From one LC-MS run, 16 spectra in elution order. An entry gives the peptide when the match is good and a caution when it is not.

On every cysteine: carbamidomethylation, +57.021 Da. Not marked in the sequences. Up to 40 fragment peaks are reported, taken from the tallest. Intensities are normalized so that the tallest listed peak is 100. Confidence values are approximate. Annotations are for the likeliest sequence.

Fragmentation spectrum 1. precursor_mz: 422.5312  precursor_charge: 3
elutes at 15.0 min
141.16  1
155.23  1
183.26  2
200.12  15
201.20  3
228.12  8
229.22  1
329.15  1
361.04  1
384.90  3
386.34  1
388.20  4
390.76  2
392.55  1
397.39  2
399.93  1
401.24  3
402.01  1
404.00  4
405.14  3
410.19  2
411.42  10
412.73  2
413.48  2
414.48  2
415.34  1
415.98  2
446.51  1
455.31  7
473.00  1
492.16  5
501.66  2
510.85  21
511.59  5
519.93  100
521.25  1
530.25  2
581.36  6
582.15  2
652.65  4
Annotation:
455.31  y_8++
519.93  y_9++
228.12  b_2+
510.85  y_9-H2O++
200.12  a_2+
Best candidate: NIEEKSGM(ox)EGR (confidence 90%)

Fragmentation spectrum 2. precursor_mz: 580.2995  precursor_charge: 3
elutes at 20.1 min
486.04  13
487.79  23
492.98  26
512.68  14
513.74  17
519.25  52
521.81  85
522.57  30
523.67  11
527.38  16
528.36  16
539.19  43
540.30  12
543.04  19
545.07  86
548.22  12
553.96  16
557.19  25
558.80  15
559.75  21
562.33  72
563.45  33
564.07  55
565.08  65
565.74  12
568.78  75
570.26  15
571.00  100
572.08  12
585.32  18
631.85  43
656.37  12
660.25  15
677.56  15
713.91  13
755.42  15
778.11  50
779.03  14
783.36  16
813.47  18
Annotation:
528.36  y_4+
585.32  y_5+
755.42  y_7+
513.74  y_10++
656.37  y_12++
713.91  y_13++
778.11  y_14++
519.25  y_14+++
813.47  y_15++
492.98  b_9++
Best candidate: LAKDREAAEGLGSHER (confidence 99%)

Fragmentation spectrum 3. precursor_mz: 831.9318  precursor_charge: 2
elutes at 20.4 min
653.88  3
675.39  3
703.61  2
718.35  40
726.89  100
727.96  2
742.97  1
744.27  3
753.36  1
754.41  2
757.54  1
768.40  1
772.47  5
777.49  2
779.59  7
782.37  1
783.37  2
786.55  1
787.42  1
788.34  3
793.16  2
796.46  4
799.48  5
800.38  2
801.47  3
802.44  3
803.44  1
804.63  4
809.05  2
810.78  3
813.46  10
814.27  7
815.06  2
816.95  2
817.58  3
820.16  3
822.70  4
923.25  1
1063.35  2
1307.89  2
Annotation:
718.35  y_14++
726.89  b_7+
813.46  b_8+
796.46  b_8-NH3+
727.96  b_7+ isotope
814.27  b_8+ isotope
Best candidate: NIQVGLTSGGQSFQAR (confidence 60%)

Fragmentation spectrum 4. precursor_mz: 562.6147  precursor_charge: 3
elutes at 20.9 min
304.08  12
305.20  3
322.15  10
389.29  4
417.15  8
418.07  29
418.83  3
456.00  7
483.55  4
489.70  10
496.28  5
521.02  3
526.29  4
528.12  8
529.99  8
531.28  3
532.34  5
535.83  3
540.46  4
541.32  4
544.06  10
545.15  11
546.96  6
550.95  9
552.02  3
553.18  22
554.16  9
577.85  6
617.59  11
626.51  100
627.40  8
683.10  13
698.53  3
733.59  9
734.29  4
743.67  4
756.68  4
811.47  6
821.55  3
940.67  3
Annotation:
577.85  y_9++
626.51  y_10++
418.07  y_10+++
683.10  y_11++
733.59  y_12++
489.70  y_12+++
322.15  b_3+
532.34  b_5+
617.59  y_10-H2O++
304.08  b_3-H2O+
417.15  b_4-H2O+
Best candidate: GYTLPPHCSRGERR (confidence 90%)

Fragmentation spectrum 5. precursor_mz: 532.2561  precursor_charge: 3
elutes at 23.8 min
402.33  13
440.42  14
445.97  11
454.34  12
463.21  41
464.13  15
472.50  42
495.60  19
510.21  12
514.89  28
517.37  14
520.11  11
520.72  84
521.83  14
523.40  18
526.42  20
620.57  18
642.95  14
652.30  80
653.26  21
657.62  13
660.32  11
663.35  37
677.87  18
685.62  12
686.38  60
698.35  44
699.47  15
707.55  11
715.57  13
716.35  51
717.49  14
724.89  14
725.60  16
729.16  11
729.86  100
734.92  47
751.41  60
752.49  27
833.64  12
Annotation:
652.30  y_6+
751.41  y_7+
440.42  y_8++
657.62  y_12++
716.35  b_7+
472.50  b_9++
660.32  b_13++
724.89  b_14++
526.42  parent-H2O+++
653.26  y_6+ isotope
717.49  b_7+ isotope
752.49  y_7+ isotope
Best candidate: HSGPSSYKVGTMSEK (confidence 99%)

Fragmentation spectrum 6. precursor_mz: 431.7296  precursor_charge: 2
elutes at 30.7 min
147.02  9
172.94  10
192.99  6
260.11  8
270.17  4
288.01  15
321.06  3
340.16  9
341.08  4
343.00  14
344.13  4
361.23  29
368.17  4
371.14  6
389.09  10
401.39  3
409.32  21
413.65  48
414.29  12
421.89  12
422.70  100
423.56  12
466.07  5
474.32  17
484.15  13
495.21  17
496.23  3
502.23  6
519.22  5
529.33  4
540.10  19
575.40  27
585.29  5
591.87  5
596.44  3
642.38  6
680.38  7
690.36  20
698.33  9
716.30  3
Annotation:
147.02  y_1+
260.11  y_2+
361.23  y_3+
519.22  y_5+
716.30  b_7+
484.15  b_5-H2O+
585.29  b_6-H2O+
698.33  b_7-H2O+
422.70  parent-H2O++
Best candidate: DLDASTLK (confidence 70%)

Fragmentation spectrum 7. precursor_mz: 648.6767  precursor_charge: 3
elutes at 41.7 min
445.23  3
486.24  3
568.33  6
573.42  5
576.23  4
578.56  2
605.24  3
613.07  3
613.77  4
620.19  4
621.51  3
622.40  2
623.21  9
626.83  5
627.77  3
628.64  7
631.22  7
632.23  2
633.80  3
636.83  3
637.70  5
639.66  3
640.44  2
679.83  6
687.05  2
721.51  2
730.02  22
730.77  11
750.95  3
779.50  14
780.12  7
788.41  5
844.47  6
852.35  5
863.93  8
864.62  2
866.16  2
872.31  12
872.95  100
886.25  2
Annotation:
445.23  y_4+
573.42  y_5+
788.41  y_7+
623.21  y_11++
730.02  y_13++
779.50  y_14++
872.95  y_16++
486.24  b_5+
863.93  y_16-NH3++ or y_16-H2O++
Best candidate: SIGEVTLKAEQSQQQAAR (confidence 99%)

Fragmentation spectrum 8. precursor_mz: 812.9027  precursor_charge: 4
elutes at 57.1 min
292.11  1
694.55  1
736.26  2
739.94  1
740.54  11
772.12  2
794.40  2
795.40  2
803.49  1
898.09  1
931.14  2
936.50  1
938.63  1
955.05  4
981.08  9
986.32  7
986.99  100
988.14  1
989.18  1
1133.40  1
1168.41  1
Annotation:
955.05  y_15++
Best candidate: YKPAVNQIECHPYLTQEKLIEYCHSK (confidence 60%)

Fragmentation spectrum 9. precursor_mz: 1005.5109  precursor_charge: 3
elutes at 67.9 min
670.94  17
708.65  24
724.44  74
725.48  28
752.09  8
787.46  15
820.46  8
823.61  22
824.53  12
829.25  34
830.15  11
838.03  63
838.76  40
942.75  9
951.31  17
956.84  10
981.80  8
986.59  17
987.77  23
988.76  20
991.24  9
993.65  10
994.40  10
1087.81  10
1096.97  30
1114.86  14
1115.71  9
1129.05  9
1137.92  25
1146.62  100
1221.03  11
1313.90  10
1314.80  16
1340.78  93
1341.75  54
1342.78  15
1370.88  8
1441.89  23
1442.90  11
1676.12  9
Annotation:
724.44  y_6+
823.61  y_7+
986.59  y_8+
1114.86  y_9+
1340.78  y_11+
670.94  y_11++
1441.89  y_12+
1221.03  y_21++
1313.90  y_22++
708.65  b_11++
752.09  b_12++
787.46  b_13++
838.03  b_14++
951.31  b_16++
1096.97  b_18++
829.25  b_14-H2O++
1087.81  b_18-H2O++
725.48  y_6+ isotope
824.53  y_7+ isotope
1115.71  y_9+ isotope
1341.75  y_11+ isotope
1442.90  y_12+ isotope
Best candidate: KFIWTNHKFNVSATPEQYVPYSTTR (confidence 90%)

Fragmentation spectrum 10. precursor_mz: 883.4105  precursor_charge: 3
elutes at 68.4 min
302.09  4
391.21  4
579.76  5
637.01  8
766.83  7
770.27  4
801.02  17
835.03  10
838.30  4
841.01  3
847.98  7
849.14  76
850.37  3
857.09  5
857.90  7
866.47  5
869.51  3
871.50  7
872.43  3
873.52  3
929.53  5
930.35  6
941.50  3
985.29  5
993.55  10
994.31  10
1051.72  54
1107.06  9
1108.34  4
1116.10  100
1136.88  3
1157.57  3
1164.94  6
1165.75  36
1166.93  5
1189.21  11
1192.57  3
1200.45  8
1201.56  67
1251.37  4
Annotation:
1157.57  y_9+
637.01  y_10++
847.98  y_13++
929.53  y_14++
993.55  y_15++
1164.94  y_18++
1200.45  y_19++
801.02  y_19+++
835.03  b_20+++
302.09  b_3-H2O+
391.21  a_4+
Best candidate: FTAVEDQYYCVDCYKNFVAKK (confidence 90%)

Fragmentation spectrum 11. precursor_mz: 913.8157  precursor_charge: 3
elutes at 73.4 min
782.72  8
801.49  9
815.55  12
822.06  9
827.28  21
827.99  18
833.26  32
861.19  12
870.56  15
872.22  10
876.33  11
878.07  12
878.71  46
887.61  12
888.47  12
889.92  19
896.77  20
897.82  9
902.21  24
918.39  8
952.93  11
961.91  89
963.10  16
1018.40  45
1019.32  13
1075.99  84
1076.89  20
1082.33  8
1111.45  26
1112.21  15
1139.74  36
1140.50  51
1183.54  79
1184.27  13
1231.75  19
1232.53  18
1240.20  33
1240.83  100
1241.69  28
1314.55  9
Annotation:
782.72  y_14++
833.26  y_15++
889.92  y_16++
918.39  y_17++
961.91  y_18++
1018.40  y_19++
1075.99  y_20++
1111.45  y_21++
1139.74  y_22++
1183.54  y_23++
1240.20  y_24++
827.28  y_24+++
876.33  y_25+++
801.49  b_16-H2O++ or b_8-NH3+
Best candidate: IFNSGADLSGITEENAPLKLSQAVHK (confidence 90%)

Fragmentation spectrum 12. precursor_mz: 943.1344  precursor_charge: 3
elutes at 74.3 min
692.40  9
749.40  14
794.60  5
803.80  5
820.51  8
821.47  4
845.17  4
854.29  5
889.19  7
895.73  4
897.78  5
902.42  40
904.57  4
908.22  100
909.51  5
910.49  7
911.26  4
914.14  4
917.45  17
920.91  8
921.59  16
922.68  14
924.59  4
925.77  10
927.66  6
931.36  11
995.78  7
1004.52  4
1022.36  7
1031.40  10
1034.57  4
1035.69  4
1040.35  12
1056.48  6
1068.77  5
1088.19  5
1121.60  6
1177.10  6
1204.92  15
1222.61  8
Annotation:
692.40  y_7+
749.40  y_8+
820.51  y_9+
921.59  y_10+
1034.57  y_11+
1121.60  y_12+
1222.61  y_13+
917.45  b_8+
1040.35  b_20++
1068.77  b_21++
1204.92  b_25++
908.22  y_27-H2O+++
821.47  y_9+ isotope
Best candidate: SRQDLFAVDTQTGSVTSLTAGGSAGSWK (confidence 90%)

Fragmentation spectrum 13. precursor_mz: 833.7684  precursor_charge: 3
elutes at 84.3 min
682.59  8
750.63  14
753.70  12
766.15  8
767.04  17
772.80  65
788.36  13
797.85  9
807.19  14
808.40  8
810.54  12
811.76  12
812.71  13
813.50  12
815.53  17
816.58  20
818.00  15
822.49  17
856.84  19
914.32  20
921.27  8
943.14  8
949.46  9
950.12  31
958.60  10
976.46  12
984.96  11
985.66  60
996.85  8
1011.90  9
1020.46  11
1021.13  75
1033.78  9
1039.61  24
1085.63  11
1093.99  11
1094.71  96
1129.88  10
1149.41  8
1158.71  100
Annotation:
822.49  y_7+
856.84  y_14++
914.32  y_15++
949.46  y_16++
984.96  y_17++
1020.46  y_18++
1093.99  y_19++
1129.88  y_20++
772.80  y_21+++
788.36  b_9+
766.15  b_15++
Best candidate: AIGAFAAADSFDHKKFFQMVGLK (confidence 90%)

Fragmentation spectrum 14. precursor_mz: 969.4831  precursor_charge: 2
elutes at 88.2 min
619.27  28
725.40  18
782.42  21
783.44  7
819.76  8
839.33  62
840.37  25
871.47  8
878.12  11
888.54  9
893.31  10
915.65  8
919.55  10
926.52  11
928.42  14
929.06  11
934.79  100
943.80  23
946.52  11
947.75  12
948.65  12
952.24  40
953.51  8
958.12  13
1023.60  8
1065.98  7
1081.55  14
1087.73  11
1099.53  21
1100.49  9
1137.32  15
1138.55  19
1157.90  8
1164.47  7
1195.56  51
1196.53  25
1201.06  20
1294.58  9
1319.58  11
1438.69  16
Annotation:
619.27  y_5+
839.33  y_7+
952.24  y_8+
1023.60  y_9+
1138.55  y_10+
1195.56  y_11+
1294.58  y_12+
1438.69  y_14+
1099.53  b_12+
1319.58  b_14+
725.40  b_8-H2O+
1081.55  b_12-H2O+
782.42  y_6+ or b_9-H2O+
840.37  y_7+ isotope
1100.49  b_12+ isotope
1196.53  y_11+ isotope
Best candidate: AAMLLGSVGDALGYGNICR (confidence 99%)

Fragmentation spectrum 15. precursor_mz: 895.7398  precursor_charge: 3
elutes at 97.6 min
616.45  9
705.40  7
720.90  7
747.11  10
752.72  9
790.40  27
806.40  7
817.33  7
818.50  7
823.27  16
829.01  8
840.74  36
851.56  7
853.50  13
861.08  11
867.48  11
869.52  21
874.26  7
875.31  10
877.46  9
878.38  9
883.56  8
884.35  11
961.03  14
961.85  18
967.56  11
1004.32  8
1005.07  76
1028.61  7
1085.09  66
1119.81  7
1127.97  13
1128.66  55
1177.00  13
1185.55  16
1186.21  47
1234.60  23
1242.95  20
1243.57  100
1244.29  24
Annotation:
616.45  y_9++
840.74  y_13++
961.03  y_15++
1004.32  y_16++
1127.97  y_18++
752.72  y_18+++
1185.55  y_19++
1242.95  y_20++
817.33  y_6-NH3+
875.31  b_8-H2O+
Best candidate: SLDDSCSQLTSFLYSFCQQSRR (confidence 90%)

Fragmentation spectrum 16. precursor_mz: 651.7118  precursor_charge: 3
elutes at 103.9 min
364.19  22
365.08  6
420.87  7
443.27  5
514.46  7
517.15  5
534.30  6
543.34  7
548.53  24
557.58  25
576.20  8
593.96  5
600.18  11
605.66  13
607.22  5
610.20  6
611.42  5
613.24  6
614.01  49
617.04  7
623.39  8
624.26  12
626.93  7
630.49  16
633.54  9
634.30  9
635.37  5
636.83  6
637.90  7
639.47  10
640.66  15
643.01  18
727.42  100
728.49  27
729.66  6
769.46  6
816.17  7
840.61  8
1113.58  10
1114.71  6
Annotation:
630.49  y_5+
727.42  y_6+
364.19  y_6++
840.61  y_7+
420.87  y_7++
543.34  b_5+
1113.58  b_10+
557.58  b_10++
614.01  b_11++
548.53  b_10-H2O++
728.49  y_6+ isotope
1114.71  b_10+ isotope
Best candidate: LANIMKEISLLPDNLLR (confidence 90%)

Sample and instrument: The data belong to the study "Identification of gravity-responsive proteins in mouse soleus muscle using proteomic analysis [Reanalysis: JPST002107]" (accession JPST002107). Biological source: Mus musculus. The digestion used trypsin. Data were collected on LTQ Orbitrap Elite. MS2 resolution: low (0.5 m/z tolerance).